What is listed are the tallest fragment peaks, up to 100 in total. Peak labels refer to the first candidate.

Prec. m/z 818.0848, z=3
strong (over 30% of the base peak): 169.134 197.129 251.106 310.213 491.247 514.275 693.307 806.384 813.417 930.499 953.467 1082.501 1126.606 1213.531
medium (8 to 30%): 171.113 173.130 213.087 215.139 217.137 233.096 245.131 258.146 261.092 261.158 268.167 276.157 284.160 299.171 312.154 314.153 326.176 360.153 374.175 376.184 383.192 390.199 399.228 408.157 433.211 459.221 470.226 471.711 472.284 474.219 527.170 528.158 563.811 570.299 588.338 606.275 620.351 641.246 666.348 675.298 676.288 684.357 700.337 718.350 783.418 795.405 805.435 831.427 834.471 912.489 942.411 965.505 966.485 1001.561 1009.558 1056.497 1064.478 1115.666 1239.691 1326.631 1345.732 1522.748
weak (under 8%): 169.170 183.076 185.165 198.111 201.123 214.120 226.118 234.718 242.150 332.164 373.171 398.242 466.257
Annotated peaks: 169.13 -> int(VP-CO) | 171.11 -> int(VA) | 173.13 -> int(LS-CO) | 197.13 -> int(VP) | 201.12 -> int(LS) | 213.09 -> int(PD) | 215.14 -> int(TI) | 217.14 -> a2 | 233.10 -> int(ME-CO) | 245.13 -> b2 | 258.15 -> y2-H2O | 261.09 -> int(ME) | 261.16 -> int(FL) | 276.16 -> y2 | 310.21 -> int(IVP) | 312.15 -> int(PDV) | 332.16 -> a3 | 360.15 -> b3 | 373.17 -> y3-NH3 | 374.18 -> int(LME) | 383.19 -> int(PDVA) | 390.20 -> y3 | 408.16 -> int(MEF) | 459.22 -> b4 | 470.23 -> int(PDVAS) | 474.22 -> y4-NH3 | 491.25 -> y4 | 570.30 -> int(PVLME) | 606.28 -> y5 | 675.30 -> y6-H2O | 676.29 -> y6-NH3 | 693.31 -> y6 | 700.34 -> b7-H2O | 718.35 -> b7 | 806.38 -> y7 | 813.42 -> b8-H2O | 831.43 -> b8 | 912.49 -> b9-H2O | 930.50 -> b9 | 953.47 -> y8 | 1064.48 -> y9-H2O | 1082.50 -> y9 | 1126.61 -> b11 | 1213.53 -> y10 | 1239.69 -> b12 | 1326.63 -> y11 | 1522.75 -> y13
First choice: FPDVASTIVPVLMEFLSDTNEK
Estimated probability: 0.99
Modifications: none | Precursor mass error: +3.4 ppm | Cleavages seen: 16 of 21 | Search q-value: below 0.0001 | Precursor neutral mass: 2451.233 Da

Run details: Peptides were generated by digestion with trypsin. Fragmentation: HCD.